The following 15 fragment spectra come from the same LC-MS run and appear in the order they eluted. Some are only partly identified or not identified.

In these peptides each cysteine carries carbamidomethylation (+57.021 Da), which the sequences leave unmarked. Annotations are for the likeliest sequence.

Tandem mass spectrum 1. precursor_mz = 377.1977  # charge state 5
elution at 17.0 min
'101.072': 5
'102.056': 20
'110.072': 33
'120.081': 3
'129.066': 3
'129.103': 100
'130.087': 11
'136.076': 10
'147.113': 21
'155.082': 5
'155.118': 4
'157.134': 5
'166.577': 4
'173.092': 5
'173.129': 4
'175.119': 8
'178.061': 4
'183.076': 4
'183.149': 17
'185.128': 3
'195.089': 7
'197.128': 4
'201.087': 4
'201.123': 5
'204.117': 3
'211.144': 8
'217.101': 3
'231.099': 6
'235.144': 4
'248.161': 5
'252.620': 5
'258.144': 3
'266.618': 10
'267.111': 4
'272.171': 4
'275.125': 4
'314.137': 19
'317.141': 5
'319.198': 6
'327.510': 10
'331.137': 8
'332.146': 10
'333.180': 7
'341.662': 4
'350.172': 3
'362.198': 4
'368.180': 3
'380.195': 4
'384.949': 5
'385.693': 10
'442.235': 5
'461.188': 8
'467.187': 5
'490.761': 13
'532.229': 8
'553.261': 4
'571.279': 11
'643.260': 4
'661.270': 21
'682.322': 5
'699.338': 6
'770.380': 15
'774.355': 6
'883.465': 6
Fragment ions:
mz,ion
101.072,immonium Q
102.056,immonium E
110.072,immonium H
129.103,y1-H2O
130.087,y1-NH3
147.113,y1
155.082,int(AT-H2O)
157.134,int(LA-CO)
166.577,b3++
173.092,int(AT)
183.076,int(EA-H2O)
183.149,int(PL-CO)
185.128,int(LA)
195.089,b2
201.087,int(EA)
211.144,int(PL)
231.099,b4++
248.161,y2
266.618,b5++
267.111,int(HE)
275.125,int(HH)
314.137,b3-H2O
319.198,y3
327.510,y9+++
331.137,b6++
332.146,b3
341.662,y6-NH3++
350.172,y6++
385.693,y7++
442.235,y8++
461.188,b4
467.187,int(HEAE)
490.761,y9++
532.229,b5
571.279,y5
643.260,b6-H2O
661.270,b6
682.322,y6-NH3
699.338,y6
770.380,y7
774.355,b7
883.465,y8
Candidate peptides:
1. GHHEAEIKPLAQS(fo)HATK - weak
2. GHHEAELKPLAQS(fo)HATK - weak

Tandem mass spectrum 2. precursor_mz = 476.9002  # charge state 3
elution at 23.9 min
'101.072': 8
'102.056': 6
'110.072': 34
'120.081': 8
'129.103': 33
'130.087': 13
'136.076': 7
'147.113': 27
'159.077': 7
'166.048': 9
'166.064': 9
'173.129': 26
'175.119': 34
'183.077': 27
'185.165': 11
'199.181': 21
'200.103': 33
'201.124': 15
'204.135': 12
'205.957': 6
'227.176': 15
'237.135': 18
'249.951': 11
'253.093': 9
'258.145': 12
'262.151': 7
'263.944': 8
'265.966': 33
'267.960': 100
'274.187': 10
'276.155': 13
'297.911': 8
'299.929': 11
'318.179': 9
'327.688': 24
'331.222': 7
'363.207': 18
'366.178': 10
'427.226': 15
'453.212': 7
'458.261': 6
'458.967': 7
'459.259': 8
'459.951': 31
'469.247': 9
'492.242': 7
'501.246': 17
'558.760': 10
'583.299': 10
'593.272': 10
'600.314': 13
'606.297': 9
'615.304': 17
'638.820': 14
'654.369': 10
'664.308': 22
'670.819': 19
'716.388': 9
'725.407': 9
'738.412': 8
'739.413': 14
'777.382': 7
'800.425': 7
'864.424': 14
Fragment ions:
mz,ion
101.072,immonium Q
110.072,immonium H
129.103,y1-H2O
130.087,y1-NH3
147.113,y1
183.077,b2-NH3
200.103,b2
204.135,y2
318.179,y3
366.178,int(IN(deam)H)
453.212,int(IN(deam)HS)
469.247,y9-CH4SO++
501.246,y9++
558.760,y10++
583.299,y11-CH4SO++
593.272,y5
600.314,y6-CH4SO
606.297,y11-H2O++
615.304,y11++
664.308,y6
670.819,y12-NH3++
800.425,y8-CH4SO
864.424,y8
Candidate peptides:
1. AQIN(deam)HSIAM(ox)QNGK - very strong

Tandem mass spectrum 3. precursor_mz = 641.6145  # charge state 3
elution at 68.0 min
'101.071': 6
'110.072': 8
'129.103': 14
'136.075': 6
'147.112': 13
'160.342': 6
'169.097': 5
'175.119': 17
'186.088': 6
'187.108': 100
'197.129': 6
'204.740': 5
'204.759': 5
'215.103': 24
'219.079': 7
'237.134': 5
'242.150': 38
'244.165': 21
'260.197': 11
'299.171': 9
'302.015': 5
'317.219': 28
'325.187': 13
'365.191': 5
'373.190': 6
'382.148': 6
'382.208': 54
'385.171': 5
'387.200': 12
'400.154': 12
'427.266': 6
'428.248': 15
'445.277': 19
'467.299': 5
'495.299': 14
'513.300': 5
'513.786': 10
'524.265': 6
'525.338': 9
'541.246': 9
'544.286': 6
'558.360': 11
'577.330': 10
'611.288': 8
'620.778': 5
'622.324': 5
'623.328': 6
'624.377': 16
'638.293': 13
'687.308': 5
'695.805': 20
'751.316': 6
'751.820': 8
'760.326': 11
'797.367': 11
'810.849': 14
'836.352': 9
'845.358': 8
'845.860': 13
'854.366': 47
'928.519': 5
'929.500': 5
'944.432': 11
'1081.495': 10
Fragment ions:
mz,ion
110.072,immonium H
175.119,y1
187.108,a2
215.103,b2
385.171,b4-H2O
387.200,y3
541.246,y8++
611.288,y5
638.293,y10++
695.805,y11++
751.316,y12-H2O++
751.820,y12-NH3++
760.326,y12++
797.367,y6
810.849,y13++
845.358,y14-H2O++
845.860,y14-NH3++
854.366,y14++
944.432,y7
1081.495,y8
Candidate peptides:
1. DVSTEN(deam)GHHFWSHPDR as its M+1 isotope - strong

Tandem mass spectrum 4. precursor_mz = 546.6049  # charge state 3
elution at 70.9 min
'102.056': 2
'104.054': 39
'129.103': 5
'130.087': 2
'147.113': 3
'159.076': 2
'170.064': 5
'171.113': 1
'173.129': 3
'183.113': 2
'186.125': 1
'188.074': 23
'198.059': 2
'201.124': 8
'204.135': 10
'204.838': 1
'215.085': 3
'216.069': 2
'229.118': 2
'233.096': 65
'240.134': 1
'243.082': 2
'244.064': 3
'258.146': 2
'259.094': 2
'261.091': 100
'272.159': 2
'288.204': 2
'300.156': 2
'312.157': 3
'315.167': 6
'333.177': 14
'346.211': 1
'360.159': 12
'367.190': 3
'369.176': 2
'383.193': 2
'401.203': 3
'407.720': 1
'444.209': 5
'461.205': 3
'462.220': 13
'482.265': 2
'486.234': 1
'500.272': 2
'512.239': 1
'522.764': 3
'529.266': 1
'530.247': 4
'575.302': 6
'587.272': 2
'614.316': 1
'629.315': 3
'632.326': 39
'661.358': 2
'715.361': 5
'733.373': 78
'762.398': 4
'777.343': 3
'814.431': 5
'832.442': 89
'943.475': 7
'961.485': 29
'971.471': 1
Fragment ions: no assignments
Candidate peptides: not identified

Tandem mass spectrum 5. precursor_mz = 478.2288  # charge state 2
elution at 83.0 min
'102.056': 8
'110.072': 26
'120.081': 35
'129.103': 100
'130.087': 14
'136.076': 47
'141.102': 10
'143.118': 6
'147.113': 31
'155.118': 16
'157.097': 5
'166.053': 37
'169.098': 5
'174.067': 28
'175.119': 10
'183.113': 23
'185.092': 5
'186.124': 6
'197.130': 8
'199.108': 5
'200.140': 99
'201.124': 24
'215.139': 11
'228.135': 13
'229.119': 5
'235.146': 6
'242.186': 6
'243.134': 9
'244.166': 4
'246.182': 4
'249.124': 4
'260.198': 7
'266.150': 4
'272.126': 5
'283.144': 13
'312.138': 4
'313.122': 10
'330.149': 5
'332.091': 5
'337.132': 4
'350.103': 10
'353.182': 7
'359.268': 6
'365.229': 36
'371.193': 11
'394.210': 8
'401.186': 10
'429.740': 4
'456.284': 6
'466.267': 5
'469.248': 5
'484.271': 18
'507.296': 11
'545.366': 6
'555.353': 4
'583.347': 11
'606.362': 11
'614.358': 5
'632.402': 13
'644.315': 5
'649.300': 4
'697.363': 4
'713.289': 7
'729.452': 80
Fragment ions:
mz,ion
129.103,y1-H2O
130.087,y1-NH3
147.113,y1
332.091,b3-H2O
350.103,b3
394.210,y3
507.296,y4
606.362,y5
Candidate peptides:
1. DSM(ox)VLGW(kyn)K - weak

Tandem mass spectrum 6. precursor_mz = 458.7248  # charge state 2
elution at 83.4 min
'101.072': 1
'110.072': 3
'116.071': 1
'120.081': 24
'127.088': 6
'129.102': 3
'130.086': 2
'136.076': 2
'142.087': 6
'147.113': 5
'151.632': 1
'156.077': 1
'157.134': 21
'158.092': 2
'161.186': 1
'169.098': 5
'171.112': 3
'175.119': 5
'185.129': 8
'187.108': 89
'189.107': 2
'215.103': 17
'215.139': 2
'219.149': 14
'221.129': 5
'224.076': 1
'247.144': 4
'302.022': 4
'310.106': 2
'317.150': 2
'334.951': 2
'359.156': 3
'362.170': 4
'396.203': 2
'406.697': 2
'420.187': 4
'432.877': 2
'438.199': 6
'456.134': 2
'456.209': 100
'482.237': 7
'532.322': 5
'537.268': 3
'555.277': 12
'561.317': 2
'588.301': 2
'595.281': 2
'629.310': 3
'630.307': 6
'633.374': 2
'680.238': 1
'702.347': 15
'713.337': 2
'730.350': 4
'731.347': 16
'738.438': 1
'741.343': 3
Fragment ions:
mz,ion
120.081,immonium F
129.102,y1-H2O
130.086,y1-NH3
147.113,y1
187.108,a2
215.103,b2
219.149,int(VF-CO)
247.144,int(VF)
310.106,int(PD(-h2o)D)
359.156,y3
362.170,b3
438.199,y4-H2O
456.209,y4
537.268,y5-H2O
555.277,y5
702.347,y6
Candidate peptides:
1. DVFVPD(-h2o)DK - weak
2. DVFVPDD(-h2o)K - weak

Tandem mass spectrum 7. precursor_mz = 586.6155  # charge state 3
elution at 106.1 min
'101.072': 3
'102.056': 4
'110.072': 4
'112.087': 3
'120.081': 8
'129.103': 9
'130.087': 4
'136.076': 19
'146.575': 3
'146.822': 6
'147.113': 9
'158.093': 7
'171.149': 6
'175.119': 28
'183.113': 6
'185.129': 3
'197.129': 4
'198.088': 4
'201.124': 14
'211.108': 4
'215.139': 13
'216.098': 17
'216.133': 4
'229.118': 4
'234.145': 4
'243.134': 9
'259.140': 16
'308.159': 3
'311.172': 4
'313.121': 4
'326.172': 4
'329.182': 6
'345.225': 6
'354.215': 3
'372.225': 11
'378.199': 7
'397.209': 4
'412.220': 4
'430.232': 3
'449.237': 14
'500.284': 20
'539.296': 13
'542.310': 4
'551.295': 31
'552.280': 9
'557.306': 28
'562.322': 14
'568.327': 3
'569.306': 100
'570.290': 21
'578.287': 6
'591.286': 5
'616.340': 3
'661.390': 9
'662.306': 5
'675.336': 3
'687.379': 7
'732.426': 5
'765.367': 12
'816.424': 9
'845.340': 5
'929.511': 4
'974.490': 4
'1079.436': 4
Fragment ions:
mz,ion
101.072,immonium Q
102.056,a1
129.103,y1-H2O
130.087,y1-NH3
136.076,immonium Y
147.113,y1
198.088,int(AGS-H2O)
201.124,a2
211.108,b2-H2O
216.098,int(AGS)
216.133,y2-H2O
229.118,b2
234.145,y2
329.182,int(IAGS)
378.199,y4
449.237,y5
562.322,y6
661.390,y7
732.426,y8
765.367,y16++
845.340,b9-H2O
1079.436,b11-H2O
Candidate peptides:
1. EVGPADQGSYAVIAGSSK and a sodium ion in place of a proton (+21.982 Da), position not fixed by the fragments - weak

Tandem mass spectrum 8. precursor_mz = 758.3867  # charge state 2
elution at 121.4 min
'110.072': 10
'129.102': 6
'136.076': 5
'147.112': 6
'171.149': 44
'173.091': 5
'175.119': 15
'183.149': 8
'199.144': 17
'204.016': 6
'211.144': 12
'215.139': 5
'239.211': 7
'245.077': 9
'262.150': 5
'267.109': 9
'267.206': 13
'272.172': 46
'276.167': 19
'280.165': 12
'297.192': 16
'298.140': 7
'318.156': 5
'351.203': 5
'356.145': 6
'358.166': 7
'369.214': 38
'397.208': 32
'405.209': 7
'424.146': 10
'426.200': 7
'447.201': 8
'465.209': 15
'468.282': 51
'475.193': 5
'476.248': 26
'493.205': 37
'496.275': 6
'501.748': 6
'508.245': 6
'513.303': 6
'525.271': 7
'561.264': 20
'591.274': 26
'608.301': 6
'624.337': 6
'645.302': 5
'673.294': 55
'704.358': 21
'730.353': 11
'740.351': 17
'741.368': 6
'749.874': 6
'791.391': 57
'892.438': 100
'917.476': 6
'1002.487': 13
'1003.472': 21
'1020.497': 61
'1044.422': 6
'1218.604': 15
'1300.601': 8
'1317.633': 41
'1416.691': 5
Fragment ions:
mz,ion
171.149,a2
175.119,y1
199.144,b2
276.167,y2
298.140,int(D(-h2o)SL)
397.208,int(VD(-h2o)SL)
405.209,y3
426.200,int(D(-h2o)SLQ)
468.282,a5
476.248,y4
496.275,b5
501.748,y9-H2O++
591.274,y5
624.337,b6
704.358,y6
749.874,parent-NH3++
791.391,y7
892.438,y8
1002.487,y9-H2O
1003.472,y9-NH3
1020.497,y9
1300.601,y12-NH3
1317.633,y12
1416.691,y13
Candidate peptides:
1. VVD(-h2o)SLQTSLDAETR - moderate
2. VVDS(-h2o)LQTSLDAETR - very weak

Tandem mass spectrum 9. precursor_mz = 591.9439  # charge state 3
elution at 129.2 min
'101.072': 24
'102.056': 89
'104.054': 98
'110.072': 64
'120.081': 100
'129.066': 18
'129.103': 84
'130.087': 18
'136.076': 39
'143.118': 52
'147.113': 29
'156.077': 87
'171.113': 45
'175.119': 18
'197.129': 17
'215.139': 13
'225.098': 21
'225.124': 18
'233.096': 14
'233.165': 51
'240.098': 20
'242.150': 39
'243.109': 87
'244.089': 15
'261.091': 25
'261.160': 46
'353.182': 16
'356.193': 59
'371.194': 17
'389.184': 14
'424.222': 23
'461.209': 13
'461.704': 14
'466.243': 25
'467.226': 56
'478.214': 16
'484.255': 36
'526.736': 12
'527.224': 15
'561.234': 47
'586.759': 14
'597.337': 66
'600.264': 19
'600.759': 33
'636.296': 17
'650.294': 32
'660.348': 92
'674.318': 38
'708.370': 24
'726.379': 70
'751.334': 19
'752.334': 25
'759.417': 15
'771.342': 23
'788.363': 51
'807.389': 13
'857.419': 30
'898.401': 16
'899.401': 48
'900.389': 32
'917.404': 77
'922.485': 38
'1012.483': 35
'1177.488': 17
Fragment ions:
mz,ion
101.072,immonium Q
102.056,immonium E
104.054,immonium M
110.072,immonium H
156.077,y1
225.098,y2-H2O
233.096,int(ME-CO)
242.150,int(IQ)
243.109,y2
261.091,int(ME)
353.182,int(EIQ-H2O)
356.193,y3
371.194,int(EIQ)
389.184,b3
466.243,y4-H2O
467.226,y4-NH3
484.255,y4
561.234,b5
597.337,y5
674.318,b6
708.370,y6-H2O
726.379,y6
771.342,b7-NH3
788.363,b7
857.419,y7
899.401,b8-H2O
917.404,b8
1177.488,b10
Candidate peptides:
1. KMEGDLNEMEIQLSH - very strong

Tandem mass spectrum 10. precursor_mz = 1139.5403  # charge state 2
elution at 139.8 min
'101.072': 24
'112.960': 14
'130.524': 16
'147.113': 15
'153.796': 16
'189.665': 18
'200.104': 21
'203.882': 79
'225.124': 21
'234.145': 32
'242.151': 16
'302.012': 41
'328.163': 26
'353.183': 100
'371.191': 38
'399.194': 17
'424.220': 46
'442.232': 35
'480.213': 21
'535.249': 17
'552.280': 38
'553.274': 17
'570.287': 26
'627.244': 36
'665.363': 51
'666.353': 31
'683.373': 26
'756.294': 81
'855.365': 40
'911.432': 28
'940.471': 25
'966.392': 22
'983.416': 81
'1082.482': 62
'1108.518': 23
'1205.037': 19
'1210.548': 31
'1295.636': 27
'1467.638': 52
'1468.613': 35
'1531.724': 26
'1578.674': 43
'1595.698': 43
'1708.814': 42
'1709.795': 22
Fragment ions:
mz,ion
101.072,immonium Q
147.113,y1
200.104,int(QA)
225.124,b2-H2O
234.145,y2
242.151,int(LQ)
328.163,int(QAQ)
353.183,b3-H2O
371.191,b3
424.220,b4-H2O
442.232,b4
480.213,y4
552.280,b5-H2O
570.287,b5
627.244,y5
665.363,b6-H2O
666.353,b6-NH3
683.373,b6
756.294,y6
855.365,y7
940.471,b8
966.392,y8-NH3
983.416,y8
1082.482,y9
1210.548,y10
1295.636,b11
1467.638,y12
1578.674,y13-NH3
1595.698,y13
1708.814,y14
Candidate peptides:
1. ELQAQLQEQQVQVEM(ox)DMSK - strong

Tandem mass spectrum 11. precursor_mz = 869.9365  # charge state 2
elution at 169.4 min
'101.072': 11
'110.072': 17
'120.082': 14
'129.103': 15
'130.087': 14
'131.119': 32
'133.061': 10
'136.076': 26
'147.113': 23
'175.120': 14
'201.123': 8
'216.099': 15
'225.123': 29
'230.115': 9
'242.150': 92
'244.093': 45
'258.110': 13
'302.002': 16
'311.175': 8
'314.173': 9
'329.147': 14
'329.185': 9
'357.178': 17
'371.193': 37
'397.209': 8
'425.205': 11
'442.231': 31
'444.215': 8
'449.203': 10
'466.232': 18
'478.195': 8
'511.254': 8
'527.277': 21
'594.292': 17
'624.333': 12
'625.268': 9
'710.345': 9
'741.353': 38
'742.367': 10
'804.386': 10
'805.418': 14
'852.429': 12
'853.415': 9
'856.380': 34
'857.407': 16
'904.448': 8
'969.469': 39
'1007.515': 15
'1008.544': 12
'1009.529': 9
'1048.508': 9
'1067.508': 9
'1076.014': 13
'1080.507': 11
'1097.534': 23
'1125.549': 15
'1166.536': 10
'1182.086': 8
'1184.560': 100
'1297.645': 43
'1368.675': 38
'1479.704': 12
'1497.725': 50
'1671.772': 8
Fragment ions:
mz,ion
101.072,immonium Q
120.082,immonium F
129.103,y1-H2O
130.087,y1-NH3
147.113,y1
201.123,int(LS)
216.099,int(SQ)
225.123,b2-NH3
230.115,int(QE-CO)
242.150,b2
258.110,int(QE)
311.175,int(LSQ-H2O)
314.173,int(EAL)
329.147,int(QEA)
329.185,int(LSQ)
357.178,int(QLD)
371.193,b3
425.205,b4-NH3
442.231,b4
449.203,y3-NH3
466.232,y3
594.292,y4
624.333,b6-H2O
741.353,y5
804.386,y13-H2O++
856.380,y6
969.469,y7
1080.507,y8-NH3
1097.534,y8
1184.560,y9
1297.645,y10
1368.675,y11
1479.704,y12-H2O
1497.725,y12
Candidate peptides:
1. LQEALSQLDFQW(kyn)EK - strong

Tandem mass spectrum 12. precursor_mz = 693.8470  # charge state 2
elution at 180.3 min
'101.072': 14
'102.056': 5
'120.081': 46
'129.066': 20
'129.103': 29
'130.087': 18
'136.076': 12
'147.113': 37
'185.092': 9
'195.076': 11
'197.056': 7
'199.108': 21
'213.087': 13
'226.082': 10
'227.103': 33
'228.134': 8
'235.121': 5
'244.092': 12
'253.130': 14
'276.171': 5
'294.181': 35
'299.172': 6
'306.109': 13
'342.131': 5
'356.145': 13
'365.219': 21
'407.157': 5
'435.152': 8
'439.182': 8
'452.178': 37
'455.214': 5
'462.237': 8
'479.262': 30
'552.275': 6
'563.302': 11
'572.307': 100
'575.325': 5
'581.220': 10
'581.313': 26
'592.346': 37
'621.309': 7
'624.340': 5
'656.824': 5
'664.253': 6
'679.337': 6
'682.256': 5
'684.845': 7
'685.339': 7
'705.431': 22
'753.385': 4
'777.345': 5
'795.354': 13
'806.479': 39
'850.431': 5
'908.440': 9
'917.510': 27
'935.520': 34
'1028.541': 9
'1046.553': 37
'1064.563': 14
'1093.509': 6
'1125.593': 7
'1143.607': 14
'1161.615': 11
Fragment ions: no assignments
Candidate peptides: none found

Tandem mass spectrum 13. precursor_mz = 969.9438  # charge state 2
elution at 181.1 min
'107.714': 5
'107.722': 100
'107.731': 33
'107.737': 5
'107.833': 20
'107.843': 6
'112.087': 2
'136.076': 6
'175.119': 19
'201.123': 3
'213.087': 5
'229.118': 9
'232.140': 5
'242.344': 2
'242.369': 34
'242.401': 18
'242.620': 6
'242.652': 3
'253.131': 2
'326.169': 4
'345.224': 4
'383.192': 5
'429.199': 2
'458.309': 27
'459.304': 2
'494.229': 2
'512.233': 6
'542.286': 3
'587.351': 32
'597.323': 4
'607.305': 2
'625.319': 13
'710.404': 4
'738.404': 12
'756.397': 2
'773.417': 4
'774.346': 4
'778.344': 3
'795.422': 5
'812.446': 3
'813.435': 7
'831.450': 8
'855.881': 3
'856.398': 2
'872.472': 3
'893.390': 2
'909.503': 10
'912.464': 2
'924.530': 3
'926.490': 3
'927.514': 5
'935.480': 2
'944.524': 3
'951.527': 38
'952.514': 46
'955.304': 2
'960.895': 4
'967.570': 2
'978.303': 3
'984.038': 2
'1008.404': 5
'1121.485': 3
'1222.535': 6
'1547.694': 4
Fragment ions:
mz,ion
112.087,immonium R-NH3
136.076,immonium Y
175.119,y1
201.123,a2
229.118,b2
774.346,y12++
778.344,y5
855.881,y13++
893.390,y6
1008.404,y7
1121.485,y8
1222.535,y9
1547.694,y12
Candidate peptides:
1. VEYPDLTIDDSYW(kyn)YR - very weak

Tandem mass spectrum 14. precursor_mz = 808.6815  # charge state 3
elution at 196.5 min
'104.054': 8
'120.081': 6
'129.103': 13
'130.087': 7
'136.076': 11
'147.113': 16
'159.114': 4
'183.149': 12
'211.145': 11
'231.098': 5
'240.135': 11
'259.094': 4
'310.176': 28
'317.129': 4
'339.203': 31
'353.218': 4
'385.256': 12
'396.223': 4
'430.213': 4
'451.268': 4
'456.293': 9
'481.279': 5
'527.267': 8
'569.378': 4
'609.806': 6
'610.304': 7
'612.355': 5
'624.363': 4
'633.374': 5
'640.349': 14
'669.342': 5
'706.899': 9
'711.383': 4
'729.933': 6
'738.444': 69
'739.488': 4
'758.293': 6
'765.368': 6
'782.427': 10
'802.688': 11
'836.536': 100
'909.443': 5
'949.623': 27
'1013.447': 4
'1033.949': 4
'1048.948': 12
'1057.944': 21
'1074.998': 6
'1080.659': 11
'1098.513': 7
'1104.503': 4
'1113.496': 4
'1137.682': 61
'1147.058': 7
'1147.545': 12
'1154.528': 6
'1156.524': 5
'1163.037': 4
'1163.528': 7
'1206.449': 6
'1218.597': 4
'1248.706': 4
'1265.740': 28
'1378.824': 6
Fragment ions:
mz,ion
104.054,immonium M
120.081,immonium F
129.103,y1-H2O
130.087,y1-NH3
136.076,immonium Y
147.113,y1
231.098,a2
259.094,b2
310.176,y2
609.806,y11++
610.304,y11++ M+1
802.688,parent-H2O+++
1033.949,y18++
1206.449,b10
1218.597,y11
Candidate peptides:
1. EEVDQMFAAFPPDVTGNLDYK + a calcium ion in place of two protons (+37.947 Da) (site open) - very weak

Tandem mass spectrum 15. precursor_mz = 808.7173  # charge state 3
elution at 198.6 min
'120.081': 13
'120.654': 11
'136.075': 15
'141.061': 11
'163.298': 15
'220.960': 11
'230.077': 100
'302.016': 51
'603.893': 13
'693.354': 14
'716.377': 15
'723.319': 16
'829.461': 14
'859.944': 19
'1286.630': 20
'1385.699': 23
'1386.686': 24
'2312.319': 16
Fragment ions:
mz,ion
136.075,immonium Y
230.077,b2
693.354,y12++
716.377,y6
829.461,y7
859.944,y15++
1385.699,y12
Candidate peptides:
1. DNLDDMGYIVENDVIM(ox)HALTK as its M+2 isotope - moderate
2. DNLDDMGYIVENDVIMH(ox)ALTK as its M+2 isotope - very weak

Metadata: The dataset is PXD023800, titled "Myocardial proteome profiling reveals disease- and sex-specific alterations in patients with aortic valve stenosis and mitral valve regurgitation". Biological source: Homo sapiens. Left ventricular myocardial biopsies from patients with aortic valve stenosis, mitral valve regurgitation and healthy donor hearts were profiled by label-free proteomics to find disease- and sex-specific protein changes. Individual samples were measured on an Orbitrap Fusion, and a pooled reference peptide mix from all groups was measured on a Q Exactive HF-X. Recorded for this sample: run type: pooled QC; method: Q Exactive HF-X, label-free data-dependent acquisition, unfractionated. Proteolysis was carried out with trypsin. Fragmentation technique: HCD.